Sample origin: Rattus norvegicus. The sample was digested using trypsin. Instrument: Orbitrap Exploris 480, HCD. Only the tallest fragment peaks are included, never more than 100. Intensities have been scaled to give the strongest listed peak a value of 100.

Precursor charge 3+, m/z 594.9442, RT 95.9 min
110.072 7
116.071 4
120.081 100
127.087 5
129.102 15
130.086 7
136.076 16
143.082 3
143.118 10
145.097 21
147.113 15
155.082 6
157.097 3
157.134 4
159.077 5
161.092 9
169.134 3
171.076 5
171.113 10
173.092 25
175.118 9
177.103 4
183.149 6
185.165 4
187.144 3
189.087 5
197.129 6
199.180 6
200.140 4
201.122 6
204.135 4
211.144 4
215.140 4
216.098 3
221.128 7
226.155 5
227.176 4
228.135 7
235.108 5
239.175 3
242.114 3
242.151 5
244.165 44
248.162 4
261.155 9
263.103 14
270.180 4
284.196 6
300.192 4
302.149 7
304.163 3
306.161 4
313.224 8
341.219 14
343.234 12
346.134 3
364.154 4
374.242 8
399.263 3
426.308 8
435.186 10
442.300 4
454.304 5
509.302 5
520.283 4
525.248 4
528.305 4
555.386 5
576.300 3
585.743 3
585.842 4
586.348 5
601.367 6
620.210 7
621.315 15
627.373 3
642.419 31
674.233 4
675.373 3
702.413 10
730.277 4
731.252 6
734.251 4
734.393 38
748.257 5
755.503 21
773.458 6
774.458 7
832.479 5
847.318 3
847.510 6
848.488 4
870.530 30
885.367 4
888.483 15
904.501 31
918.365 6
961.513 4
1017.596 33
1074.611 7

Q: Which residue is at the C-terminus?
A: K (lysine).

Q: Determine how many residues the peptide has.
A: It has 16 residues.

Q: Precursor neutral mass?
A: Applying (m/z − 1.00728) × 3 yields 1781.811 Da.

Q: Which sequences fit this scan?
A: QLC(+45.99)DNAGFDATNILNK 99%

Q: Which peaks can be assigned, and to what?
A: y1+ = 147.113 | y2+ = 261.155 | y3+ = 374.242 | y4++ = 244.165 | y5+ = 601.367 | y6+ = 702.413 | y7+ = 773.458 | y8+ = 888.483 | b2+ = 242.151 | b5+ = 620.210 | y1-H2O+ = 129.102 | y1-NH3+ = 130.086 | b6-NH3+ = 674.233 | b7-H2O+ = 730.277 | b7-NH3+ = 731.252 | internal NIL = 341.219 | imm(F) = 120.081
Probable co-eluting peptide: ATFDISLVVPK (2+), giving b2+ = 173.092 | y3+ = 343.234 | b4+ = 435.186 | y4+ = 442.300 | y5+ = 555.386 | y6+ = 642.419 | y7+ = 755.503 | y8+ = 870.530 | y9+ = 1017.596